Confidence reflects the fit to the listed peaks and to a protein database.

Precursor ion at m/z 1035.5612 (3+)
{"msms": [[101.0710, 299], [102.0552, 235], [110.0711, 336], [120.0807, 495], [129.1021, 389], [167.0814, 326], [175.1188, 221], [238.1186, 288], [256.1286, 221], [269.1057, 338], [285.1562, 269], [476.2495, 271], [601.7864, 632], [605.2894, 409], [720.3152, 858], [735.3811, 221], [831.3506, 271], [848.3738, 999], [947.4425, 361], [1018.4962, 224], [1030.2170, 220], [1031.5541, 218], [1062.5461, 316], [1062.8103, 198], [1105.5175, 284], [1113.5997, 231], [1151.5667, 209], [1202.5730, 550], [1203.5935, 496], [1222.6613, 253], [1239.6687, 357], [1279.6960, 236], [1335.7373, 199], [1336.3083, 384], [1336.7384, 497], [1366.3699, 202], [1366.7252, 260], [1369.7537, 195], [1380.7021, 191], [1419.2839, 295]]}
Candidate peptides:
#1 HMVTNALLAAAAGWAAGLAKEQIASGLNQAR 0.50
#2 HTRPVLAIVSDMPLGRLIPSEFQEKDR 0.10
#3 other 0.40
Ion assignments (first sequence): 101.07 [imm(Q)]; 102.06 [imm(E)]; 110.07 [imm(H)]; 175.12 [y1]; 269.11 [b2]; 476.25 [b9²⁺]

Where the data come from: Sample organism: Akkermansia muciniphila ATCC BAA-835. The study examines how the gut bacterium Akkermansia muciniphila MucT adapts at the proteome level to dietary proanthocyanidins, with attention to iron acquisition and xenosiderophore uptake. Cultures were grown in basal medium with cranberry PACs, grape skin PACs, urolithin A or a vehicle control, in triplicate, and harvested after 12 and 21 hours. Sample details: strain: MucT (ATCC BAA-835); material: cells; medium: basal medium; treatment: vehicle control; time: 12 h. The enzyme used for digestion was trypsin. Setup: Orbitrap Exploris 480, HCD.